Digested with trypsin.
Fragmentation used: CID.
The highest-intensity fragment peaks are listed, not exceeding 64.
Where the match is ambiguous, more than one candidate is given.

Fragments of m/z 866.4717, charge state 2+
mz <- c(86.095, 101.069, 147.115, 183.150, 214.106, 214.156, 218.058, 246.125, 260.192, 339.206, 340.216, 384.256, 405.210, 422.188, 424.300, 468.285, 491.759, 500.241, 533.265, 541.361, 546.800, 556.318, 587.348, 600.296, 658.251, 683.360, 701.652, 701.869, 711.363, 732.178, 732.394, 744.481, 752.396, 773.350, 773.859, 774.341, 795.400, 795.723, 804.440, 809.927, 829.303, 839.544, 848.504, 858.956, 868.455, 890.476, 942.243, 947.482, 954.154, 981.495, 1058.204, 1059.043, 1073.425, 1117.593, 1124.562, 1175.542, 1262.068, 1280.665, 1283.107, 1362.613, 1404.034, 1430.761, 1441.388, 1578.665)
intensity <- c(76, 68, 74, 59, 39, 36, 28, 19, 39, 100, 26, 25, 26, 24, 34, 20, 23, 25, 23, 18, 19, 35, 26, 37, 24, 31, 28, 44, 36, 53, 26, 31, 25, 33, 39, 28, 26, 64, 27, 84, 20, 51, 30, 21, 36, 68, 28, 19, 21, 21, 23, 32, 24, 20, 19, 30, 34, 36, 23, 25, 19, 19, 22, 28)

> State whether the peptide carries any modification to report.
Modifications to report: none.

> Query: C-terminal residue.
Lysine, symbol K.

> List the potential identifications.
{"IPQLYNLSAACNIAIK": "99%"}

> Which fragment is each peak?
- b3, 339.21
- y15++, 809.93
- immonium L/I, 86.10
- y1, 147.12
- y9, 890.48
- immonium Q, 101.07
- a2, 183.15
- y2, 260.19
- y12, 1280.67
- int. QLY, 405.21
- y7, 732.39
- y14-H2O++, 752.40
- y11, 1117.59

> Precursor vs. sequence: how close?
The computed m/z is 866.4767; the error is therefore -5.8 ppm.

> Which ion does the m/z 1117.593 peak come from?
What appears at m/z 1117.593 is y11, namely the last 11 residues (NLSAACNIAIK), charge 1+.

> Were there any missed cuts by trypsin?
Missed sites: 0.

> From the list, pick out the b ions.
b3.